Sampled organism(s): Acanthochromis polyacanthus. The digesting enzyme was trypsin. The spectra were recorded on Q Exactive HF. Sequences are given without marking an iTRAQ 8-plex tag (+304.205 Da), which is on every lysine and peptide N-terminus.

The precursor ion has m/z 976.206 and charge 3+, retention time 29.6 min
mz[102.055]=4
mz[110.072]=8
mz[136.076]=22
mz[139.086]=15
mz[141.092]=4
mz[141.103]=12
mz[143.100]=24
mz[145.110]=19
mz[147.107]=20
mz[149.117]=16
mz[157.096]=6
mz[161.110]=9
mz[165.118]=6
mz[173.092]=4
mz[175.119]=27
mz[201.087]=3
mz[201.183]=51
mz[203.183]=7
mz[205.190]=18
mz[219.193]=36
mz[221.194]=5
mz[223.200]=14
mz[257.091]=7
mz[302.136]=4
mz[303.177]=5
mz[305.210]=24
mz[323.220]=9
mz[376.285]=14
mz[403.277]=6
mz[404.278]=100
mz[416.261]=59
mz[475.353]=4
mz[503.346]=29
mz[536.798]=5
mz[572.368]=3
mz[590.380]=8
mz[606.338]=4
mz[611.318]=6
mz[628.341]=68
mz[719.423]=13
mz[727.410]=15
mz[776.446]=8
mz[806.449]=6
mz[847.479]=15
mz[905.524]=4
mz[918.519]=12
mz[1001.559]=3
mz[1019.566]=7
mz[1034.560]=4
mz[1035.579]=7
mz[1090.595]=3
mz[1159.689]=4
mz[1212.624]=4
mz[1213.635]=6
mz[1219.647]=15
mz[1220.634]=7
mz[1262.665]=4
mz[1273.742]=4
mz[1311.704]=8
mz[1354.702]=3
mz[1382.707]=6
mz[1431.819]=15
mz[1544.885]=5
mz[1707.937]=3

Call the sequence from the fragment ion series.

Precursor neutral mass is 2925.596 Da (m/z 976.206, charge state 3+).

Reading the y ions from the C-terminus, with water plus a proton (19.018) as the start:
y1 175.119: +156.101 = R
y2 303.177: +128.058 = Q
y3 416.261: +113.084 = L/I
y5 628.341: +212.080 = a gap that could be D + P
y6 727.410: +99.069 = V
y8 1273.742: +546.332 = a gap that could be K(+304.21) + N
y10 1431.819: +158.077 = a gap that could be A + S, or G + T
y11 1544.885: +113.066 = L/I
Between the last y ion and the whole peptide (MH+): 1381.72 = a gap (residues unknown)

Series: b; read from: N-terminus; start: a proton (1.007):
b1 404.278: +403.271 = V with the terminal +304.21
b2 503.346: +99.068 = V
b3 590.380: +87.034 = S
b4 719.423: +129.043 = E
b5 776.446: +57.023 = G
b6 847.479: +71.033 = A
b7 918.519: +71.040 = A
b8 1019.566: +101.047 = T
b9 1090.595: +71.029 = A
b10 1219.647: +129.052 = E
b11 1382.707: +163.060 = Y

Putting the steps together: VVSEGAATAEYL<158.077><546.332>V<212.080>LQR. This is not a full sequence. L is written for L/I.

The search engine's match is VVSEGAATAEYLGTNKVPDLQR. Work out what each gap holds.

- GT: calculated 158.069, observed 158.077
- NK[iTRAQ8plex]: calculated 546.343, observed 546.332
- PD: calculated 212.080, observed 212.080
Its calculated mass is 2925.602 Da, and the precursor gives 2925.596.

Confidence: very high
Explained peaks:
404.278,b1
628.341,y5
416.261,y3
503.346,b2
175.119,y1
305.210,intact tag
136.076,immonium Y
1431.819,y10
727.410,y6
1219.647,b10
847.479,b6
376.285,a1
719.423,b4
918.519,b7
590.380,b3
776.446,b5
1019.566,b8
611.318,y5-17
1382.707,b11
303.177,y2
1544.885,y11
1273.742,y8
1212.624,y20^2+
475.353,a2
173.092,internal AT
102.055,immonium E
302.136,internal TAE
1001.559,b8-18
572.368,b3-18
201.087,internal AE
1090.595,b9